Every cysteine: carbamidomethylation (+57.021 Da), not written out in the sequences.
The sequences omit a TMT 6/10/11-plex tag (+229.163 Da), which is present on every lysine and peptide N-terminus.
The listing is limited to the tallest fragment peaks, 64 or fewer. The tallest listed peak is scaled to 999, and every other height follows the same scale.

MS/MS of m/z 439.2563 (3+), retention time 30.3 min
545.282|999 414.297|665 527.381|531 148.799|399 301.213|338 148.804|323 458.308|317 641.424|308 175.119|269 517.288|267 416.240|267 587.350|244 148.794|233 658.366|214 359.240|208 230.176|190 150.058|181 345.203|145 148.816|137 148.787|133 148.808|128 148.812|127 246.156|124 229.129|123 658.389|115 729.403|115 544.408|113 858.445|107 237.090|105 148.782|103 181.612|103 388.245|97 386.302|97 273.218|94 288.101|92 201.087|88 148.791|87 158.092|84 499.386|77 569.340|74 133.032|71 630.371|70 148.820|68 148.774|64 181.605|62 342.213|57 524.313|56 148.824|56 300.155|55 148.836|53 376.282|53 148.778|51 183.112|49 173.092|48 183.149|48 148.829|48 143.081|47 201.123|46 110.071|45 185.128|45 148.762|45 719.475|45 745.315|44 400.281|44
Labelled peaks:
| m/z | ion |
|---|---|
| 158.092 | y1-NH3 |
| 175.119 | y1 |
| 229.129 | y2-NH3 |
| 246.156 | y2 |
| 300.155 | AEV internal |
| 342.213 | y3-NH3 |
| 345.203 | b1 |
| 359.240 | y3 |
| 388.245 | a2 |
| 416.240 | b2 |
| 458.308 | y4 |
| 517.288 | a3 |
| 545.282 | b3 |
| 569.340 | y5-H2O |
| 587.350 | y5 |
| 630.371 | a4 |
| 658.366 | b4 |
| 658.389 | y6 |
| 729.403 | b5 |
| 858.445 | b6 |
Matches:
- DAEIAEVLAR (secure)
Formula: C54[13C]4H99N14[15N]O19
Calculated mass: 1314.7346 Da
Mass error: +9.4 ppm
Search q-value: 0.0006
From protein: Chaperone protein ClpB (clpB, P63285)
Location: 533-542
Protein's organism: Escherichia coli
Measured neutral mass: 1314.747 Da
Peptide ends: one end was not made by the enzyme
Stretches of unproven order: none

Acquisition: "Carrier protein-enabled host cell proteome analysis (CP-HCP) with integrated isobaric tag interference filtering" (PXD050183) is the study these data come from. The sample derives from Escherichia coli. Experimental condition: strain: DH5-alpha; material: cell lysate digest; medium: LB broth. The protein sample was treated with trypsin for digestion. Acquired on Orbitrap Fusion with HCD.